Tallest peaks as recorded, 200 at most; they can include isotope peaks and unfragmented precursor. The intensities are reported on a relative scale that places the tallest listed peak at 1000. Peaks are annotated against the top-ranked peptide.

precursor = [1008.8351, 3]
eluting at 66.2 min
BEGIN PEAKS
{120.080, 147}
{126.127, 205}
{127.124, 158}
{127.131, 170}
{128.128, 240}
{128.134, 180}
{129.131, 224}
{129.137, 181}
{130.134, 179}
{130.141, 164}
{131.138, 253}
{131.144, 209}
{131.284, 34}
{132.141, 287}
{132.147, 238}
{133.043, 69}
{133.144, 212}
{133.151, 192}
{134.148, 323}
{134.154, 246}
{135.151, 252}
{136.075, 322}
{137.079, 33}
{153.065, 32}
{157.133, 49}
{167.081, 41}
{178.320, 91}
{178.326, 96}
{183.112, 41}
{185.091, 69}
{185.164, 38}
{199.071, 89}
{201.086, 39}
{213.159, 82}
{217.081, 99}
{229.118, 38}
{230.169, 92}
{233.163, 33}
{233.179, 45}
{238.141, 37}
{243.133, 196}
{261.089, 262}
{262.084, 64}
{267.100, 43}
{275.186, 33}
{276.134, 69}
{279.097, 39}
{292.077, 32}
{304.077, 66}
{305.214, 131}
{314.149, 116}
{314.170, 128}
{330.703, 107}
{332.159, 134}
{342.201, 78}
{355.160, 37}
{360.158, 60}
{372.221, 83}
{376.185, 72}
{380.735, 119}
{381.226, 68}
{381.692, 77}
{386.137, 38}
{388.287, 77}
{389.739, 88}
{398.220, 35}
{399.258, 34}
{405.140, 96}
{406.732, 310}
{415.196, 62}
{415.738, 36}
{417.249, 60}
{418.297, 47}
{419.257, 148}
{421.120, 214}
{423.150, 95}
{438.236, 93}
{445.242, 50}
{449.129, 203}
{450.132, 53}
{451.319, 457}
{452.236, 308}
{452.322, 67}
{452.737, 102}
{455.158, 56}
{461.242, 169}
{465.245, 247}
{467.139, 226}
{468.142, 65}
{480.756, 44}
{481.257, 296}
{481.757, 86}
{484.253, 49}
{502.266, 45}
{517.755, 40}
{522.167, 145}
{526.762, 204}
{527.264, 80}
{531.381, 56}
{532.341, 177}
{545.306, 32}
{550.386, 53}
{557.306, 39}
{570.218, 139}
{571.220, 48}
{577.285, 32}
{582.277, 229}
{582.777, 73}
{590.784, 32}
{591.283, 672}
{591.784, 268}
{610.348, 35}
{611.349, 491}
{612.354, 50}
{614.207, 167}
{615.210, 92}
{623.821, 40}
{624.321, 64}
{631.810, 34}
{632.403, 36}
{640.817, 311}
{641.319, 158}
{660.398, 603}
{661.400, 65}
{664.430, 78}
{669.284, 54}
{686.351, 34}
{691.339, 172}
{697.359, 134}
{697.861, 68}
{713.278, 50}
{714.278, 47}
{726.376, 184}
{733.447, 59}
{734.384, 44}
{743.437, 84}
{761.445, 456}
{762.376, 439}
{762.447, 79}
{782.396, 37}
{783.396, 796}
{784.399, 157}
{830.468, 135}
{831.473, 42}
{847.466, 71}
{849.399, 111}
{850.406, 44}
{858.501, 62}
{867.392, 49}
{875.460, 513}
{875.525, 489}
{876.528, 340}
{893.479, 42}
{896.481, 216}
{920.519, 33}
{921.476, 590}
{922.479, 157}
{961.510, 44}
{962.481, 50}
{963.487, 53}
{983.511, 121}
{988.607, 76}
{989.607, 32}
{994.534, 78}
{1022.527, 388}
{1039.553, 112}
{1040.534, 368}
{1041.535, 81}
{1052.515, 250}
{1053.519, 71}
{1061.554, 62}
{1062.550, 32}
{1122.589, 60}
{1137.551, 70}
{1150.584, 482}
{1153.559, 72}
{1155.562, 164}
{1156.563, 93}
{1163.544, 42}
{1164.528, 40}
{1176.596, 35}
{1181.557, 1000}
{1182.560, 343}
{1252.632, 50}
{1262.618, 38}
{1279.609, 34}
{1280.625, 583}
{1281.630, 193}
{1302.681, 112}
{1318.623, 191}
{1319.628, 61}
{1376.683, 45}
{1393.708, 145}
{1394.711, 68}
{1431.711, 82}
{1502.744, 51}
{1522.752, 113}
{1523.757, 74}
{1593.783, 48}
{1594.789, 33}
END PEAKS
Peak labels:
y1+	451.319
y2+	611.349
y3+	726.376
y4+	783.396
y5+	896.481
y6+	983.511
y7+	1040.534
y8+	1155.562
y9+	1318.623
y10+	1431.711
y11+	1502.744
b1+	419.257
b2+	532.341
b3+	660.398
b4+	761.445
b5+	921.476
b6+	1052.515
b7+	1181.557
b8+	1280.625
b9+	1393.708
b10+	1522.752
b11+	1593.783
y7-H2O+	1022.527
y8-H2O+	1137.551
b4-H2O+	743.437
b7-H2O+	1163.544
b7-NH3+	1164.528
b8-H2O+	1262.618
b9-NH3+	1376.683
a3+	632.403
a4+	733.447
a5+	893.479
a7+	1153.559
a8+	1252.632
internal VL-CO	185.164
internal EA	201.086
internal VL	213.159
internal EV	229.118
internal LE	243.133
internal ME	261.089
internal TC(cam)	262.084
internal YD	279.097
internal C(cam)M	292.077
internal LEA	314.170
internal EVL	342.201
internal MEV	360.158
internal C(cam)ME	421.120
internal YDGS	423.150
internal TC(cam)ME	522.167
imm. C(cam)	133.043
imm. Y	136.075
cleaved tag	305.214
reporter ion	126.127
reporter ion	127.124
reporter ion	127.131
reporter ion	128.128
reporter ion	128.134
reporter ion	129.131
reporter ion	129.137
reporter ion	130.134
reporter ion	130.141
reporter ion	131.138
reporter ion	131.144
reporter ion	132.141
reporter ion	132.147
reporter ion	133.144
reporter ion	133.151
reporter ion	134.148
reporter ion	134.154
reporter ion	135.151
imm. Y M+1	137.079
y1+ M+1	452.322
y2+ M+1	612.354
b3+ M+1	661.400
b4+ M+1	762.447
y4+ M+1	784.399
b5+ M+1	922.479
y7+ M+1	1041.535
b6+ M+1	1053.519
y8+ M+1	1156.563
b7+ M+1	1182.560
b8+ M+1	1281.630
y9+ M+1	1319.628
b9+ M+1	1394.711
b10+ M+1	1523.757
b11+ M+1	1594.789
Best match: (tmtpro)-NLQTC(cam)MEVLEALYDGSLGDC(cam)K(tmtpro), 99%
Modified residues: a TMTpro tag on the N-terminus, carbamidomethylation on C5, carbamidomethylation on C20 and a TMTpro tag on K21
Monoisotopic mass: 3023.4899 Da
Explained intensity: 56%
Backbone bonds with an ion: 20 of 20
From protein: N-alpha-acetyltransferase 15, NatA auxiliary subunit (NAA15, Q9BXJ9)
Taxon: Homo sapiens
Precursor neutral mass: 3023.483 Da
Order not shown by the fragments: none

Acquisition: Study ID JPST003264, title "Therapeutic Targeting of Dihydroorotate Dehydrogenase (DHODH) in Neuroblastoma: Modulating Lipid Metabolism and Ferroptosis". The analysed material came from Homo sapiens. Sample details: strain: SK-N-BE(2)C; material: cells; medium: DMEM with 10% fetal bovine serum; mixed conditions: Regorafenib vs DMSO vehicle, DHODH shRNA knockdown vs LacZ control; fraction: fraction 7. The digestion used trypsin. Acquired on Orbitrap Fusion Lumos with HCD.